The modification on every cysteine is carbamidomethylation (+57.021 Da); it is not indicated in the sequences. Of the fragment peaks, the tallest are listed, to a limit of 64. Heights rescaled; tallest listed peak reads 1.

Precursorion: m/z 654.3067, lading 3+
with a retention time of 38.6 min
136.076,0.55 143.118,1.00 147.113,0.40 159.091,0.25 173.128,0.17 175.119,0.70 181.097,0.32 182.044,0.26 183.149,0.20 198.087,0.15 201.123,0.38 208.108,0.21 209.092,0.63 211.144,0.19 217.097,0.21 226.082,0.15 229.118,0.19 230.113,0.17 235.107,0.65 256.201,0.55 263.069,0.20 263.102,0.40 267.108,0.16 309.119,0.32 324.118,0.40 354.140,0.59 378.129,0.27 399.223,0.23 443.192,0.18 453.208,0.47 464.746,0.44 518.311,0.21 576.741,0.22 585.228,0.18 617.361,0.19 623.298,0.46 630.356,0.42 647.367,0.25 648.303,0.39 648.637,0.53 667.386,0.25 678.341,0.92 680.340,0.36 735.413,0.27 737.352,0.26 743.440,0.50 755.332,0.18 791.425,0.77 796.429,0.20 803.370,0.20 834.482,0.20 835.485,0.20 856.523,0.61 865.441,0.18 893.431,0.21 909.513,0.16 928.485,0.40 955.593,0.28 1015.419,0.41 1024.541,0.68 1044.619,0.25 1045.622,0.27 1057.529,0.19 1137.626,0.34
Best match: QPDFDLGMEHLCMVLR
Match confidence: firm
Other candidates: -
PTMs: only the fixed ones; Monoisotopic mass: 1959.9005 Da; Precursor mass error: -1.1 ppm; Intensity explained: 35%; Cleavages seen: 8 of 15; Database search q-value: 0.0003; Protein's organism: Coprothermobacter proteolyticus; Residues whose order the peaks leave open: Q1-F4, D5-L6, G7-M8, M13-L15
Fragment ions:
136.076,0.55[n/a] 143.118,1.00[n/a] 147.113,0.40[n/a] 159.091,0.25[n/a] 173.128,0.17[n/a] 175.119,0.70[y1] 181.097,0.32[n/a] 182.044,0.26[n/a] 183.149,0.20[n/a] 198.087,0.15[n/a] 201.123,0.38[n/a] 208.108,0.21[b2-H2O] 209.092,0.63[b2-NH3] 211.144,0.19[n/a] 217.097,0.21[n/a] 226.082,0.15[n/a] 229.118,0.19[n/a] 230.113,0.17[n/a] 235.107,0.65[n/a] 256.201,0.55[n/a] 263.069,0.20[n/a] 263.102,0.40[n/a] 267.108,0.16[n/a] 309.119,0.32[n/a] 324.118,0.40[b3-NH3] 354.140,0.59[n/a] 378.129,0.27[int(DFD)] 399.223,0.23[n/a] 443.192,0.18[n/a] 453.208,0.47[n/a] 464.746,0.44[y7^2+] 518.311,0.21[y4] 576.741,0.22[b10-H2O^2+] 585.228,0.18[b5-H2O] 617.361,0.19[n/a] 623.298,0.46[y10^2+] 630.356,0.42[n/a] 647.367,0.25[n/a] 648.303,0.39[p-H2O^3+] 648.637,0.53[p-NH3^3+] 667.386,0.25[n/a] 678.341,0.92[y5] 680.340,0.36[n/a] 735.413,0.27[n/a] 737.352,0.26[y12^2+] 743.440,0.50[n/a] 755.332,0.18[b7-H2O] 791.425,0.77[y6] 796.429,0.20[n/a] 803.370,0.20[n/a] 834.482,0.20[n/a] 835.485,0.20[n/a] 856.523,0.61[n/a] 865.441,0.18[n/a] 893.431,0.21[n/a] 909.513,0.16[n/a] 928.485,0.40[y7] 955.593,0.28[n/a] 1015.419,0.41[b9-H2O] 1024.541,0.68[n/a] 1044.619,0.25[n/a] 1045.622,0.27[n/a] 1057.529,0.19[y8] 1137.626,0.34[n/a]

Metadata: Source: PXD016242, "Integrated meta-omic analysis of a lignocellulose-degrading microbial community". The sample: organism: SEM1b microbial consortium (Ruminiclostridium thermocellum, Coprothermobacter proteolyticus, Methanothermobacter thermautotrophicus and others); material: cells from culture; medium: spruce cellulose medium; time: 18 h. The proteins had been digested by trypsin. Measured on Q Exactive (HCD).